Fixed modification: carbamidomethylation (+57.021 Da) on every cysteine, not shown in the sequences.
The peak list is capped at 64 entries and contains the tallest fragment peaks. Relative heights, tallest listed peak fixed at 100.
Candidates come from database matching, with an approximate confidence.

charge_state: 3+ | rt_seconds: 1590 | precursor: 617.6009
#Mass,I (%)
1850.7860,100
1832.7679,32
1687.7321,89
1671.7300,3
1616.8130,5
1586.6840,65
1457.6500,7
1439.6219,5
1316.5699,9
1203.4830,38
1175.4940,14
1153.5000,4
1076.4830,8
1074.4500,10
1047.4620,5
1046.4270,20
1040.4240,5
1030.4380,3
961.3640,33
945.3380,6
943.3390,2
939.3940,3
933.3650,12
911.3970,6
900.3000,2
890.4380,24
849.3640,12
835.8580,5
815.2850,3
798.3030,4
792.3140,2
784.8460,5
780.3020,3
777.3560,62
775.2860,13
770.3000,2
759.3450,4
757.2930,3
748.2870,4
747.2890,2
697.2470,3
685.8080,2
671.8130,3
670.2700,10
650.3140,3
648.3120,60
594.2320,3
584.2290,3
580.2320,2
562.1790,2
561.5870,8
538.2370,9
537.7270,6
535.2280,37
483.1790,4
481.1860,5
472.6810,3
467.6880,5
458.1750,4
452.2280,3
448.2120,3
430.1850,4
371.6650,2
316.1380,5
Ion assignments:
mz,ion
1850.7860,prec+
1687.7321,y14+
1586.6840,y13+
777.3560,y7+
648.3120,y6+
1203.4830,b9+
535.2280,y5+
961.3640,b7+
890.4380,y8+
1175.4940,a9+
775.2860,b6+
933.3650,a7+
1074.4500,b8+
1316.5699,b10+
1457.6500,y12+
537.7270,b8++
784.8460,y13-H2O++
481.1860,b7++
835.8580,y14-NH3++
1439.6219,y12-H2O+
483.1790,internal TEDH
430.1850,y4-H2O+
759.3450,y7-H2O+
671.8130,y11++
943.3390,b7-H2O+
747.2890,a6+
Top hit: YTEDHEWIELSEDGK (0.99)
Mods: none
Formula: C81H115N19O31
Theoretical neutral mass: 1849.8006 Da
Source protein: Glycine cleavage system H protein (PDIGIT_LOCUS14417, A0A9W4XRS4)
Neutral mass: 1849.781 Da

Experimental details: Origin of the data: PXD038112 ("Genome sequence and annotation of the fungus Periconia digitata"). Organism of origin: Periconia digitata. Sample conditions: strain: Y3 (CNCM I-4278); material: mycelium. Cleaved with trypsin. Acquisition instrument: timsTOF Pro.